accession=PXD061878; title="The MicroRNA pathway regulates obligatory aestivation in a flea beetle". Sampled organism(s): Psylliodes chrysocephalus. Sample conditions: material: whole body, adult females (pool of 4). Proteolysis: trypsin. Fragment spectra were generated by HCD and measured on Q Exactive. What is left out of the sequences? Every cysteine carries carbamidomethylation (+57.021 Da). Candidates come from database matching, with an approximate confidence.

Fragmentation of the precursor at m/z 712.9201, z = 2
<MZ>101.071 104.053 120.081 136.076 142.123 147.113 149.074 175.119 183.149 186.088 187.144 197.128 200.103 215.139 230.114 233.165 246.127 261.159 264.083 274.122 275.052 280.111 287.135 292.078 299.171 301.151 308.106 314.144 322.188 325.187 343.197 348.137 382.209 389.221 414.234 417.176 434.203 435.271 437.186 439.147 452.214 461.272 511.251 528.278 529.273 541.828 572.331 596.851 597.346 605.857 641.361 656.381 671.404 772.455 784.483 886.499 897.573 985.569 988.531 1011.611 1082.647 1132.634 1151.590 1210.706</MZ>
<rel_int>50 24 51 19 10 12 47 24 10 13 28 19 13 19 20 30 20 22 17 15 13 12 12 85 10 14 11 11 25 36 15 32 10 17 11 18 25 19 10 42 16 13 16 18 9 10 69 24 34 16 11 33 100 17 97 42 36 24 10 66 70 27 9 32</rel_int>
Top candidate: ITQANILVHIFR (confident, 99%)
Mods: none
Elemental formula: C66H109N19O16
Calculated mass: 1423.8300 Da
Taxon: Psylliodes chrysocephalus
Neutral mass: 1423.826 Da
Matched peaks:
Q immonium 101.07
F immonium 120.08
y1 175.12
int(AN) 186.09
a2 187.14
b2-H2O 197.13
int(QA) 200.10
b2 215.14
int(TQ) 230.11
int(IF-CO) 233.17
int(IF) 261.16
int(ANI) 299.17
int(TQA) 301.15
int(QAN) 314.14
y2 322.19
b3-H2O 325.19
b3 343.20
b4 414.23
y3 435.27
b5-NH3 511.25
b5 528.28
y9^2+ 541.83
y4 572.33
y10-NH3^2+ 597.35
y10^2+ 605.86
b6 641.36
y11^2+ 656.38
y5 671.40
y6 784.48
y7 897.57
y8 1011.61
y9 1082.65
y10 1210.71